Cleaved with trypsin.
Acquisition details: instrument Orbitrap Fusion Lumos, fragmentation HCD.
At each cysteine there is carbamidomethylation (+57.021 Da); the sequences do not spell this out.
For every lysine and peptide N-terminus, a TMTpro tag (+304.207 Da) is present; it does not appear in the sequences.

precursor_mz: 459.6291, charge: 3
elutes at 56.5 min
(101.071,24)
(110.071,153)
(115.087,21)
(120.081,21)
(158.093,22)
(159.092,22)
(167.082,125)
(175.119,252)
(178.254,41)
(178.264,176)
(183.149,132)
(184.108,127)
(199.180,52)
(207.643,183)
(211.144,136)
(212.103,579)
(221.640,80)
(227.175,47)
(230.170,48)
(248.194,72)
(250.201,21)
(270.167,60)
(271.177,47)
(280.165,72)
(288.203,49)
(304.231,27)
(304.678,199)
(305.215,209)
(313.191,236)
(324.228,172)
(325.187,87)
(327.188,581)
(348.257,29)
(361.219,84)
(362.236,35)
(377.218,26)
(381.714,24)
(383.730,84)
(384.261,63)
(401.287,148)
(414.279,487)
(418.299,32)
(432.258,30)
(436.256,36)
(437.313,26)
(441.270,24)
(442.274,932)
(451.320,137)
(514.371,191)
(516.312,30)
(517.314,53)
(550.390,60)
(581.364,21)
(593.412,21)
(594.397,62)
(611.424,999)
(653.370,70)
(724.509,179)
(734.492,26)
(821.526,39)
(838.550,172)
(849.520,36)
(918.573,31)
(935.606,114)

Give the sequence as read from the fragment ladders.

The 3+ precursor at m/z 459.6291 corresponds to a neutral mass of 1375.865 Da.

y-ion series, C-terminus onward, starting at 19.018 (water plus a proton):
y1 175.119: +156.101 = R
y2 288.203: +113.084 = L/I
y3 401.287: +113.084 = L/I
y4 514.371: +113.084 = L/I
y5 611.424: +97.053 = P
y6 724.509: +113.085 = L/I
y7 838.550: +114.041 = N
y8 935.606: +97.056 = P
Interval from the last y ion to the full peptide (MH+): 441.27 = H with the terminal +304.21

We read the b series from the N-terminus, starting from a proton (1.007):
b1 442.274: +441.267 = H with the terminal +304.21
b3 653.370: +211.096 = a gap that may be N + P (this step gives no order)

The matched peptide reads HPNLPILIR and has a calculated mass of 1375.862 Da. These steps cannot tell L from I.

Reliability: very high
Annotation:
H immonium 110.071
y(1)-NH3 158.093
y(1) 175.119
int(LP-CO) 183.149
int(PN-CO) 184.108
int(IL-CO) 199.180
int(LP) 211.144
int(PN) 212.103
b(1)^2 221.640
int(IL) 227.175
b(2)^2 270.167
y(2)-NH3 271.177
y(2) 288.203
whole tag 305.215
int(LPI) 324.228
int(PNL) 325.187
b(3)^2 327.188
b(4)^2 383.730
y(3)-NH3 384.261
y(3) 401.287
a(1) 414.279
b(5)^2 432.258
int(LPIL) 437.313
b(1) 442.274
y(4) 514.371
y(5)-NH3 594.397
y(5) 611.424
b(3) 653.370
y(6) 724.509
y(7)-NH3 821.526
y(7) 838.550
y(8)-NH3 918.573
y(8) 935.606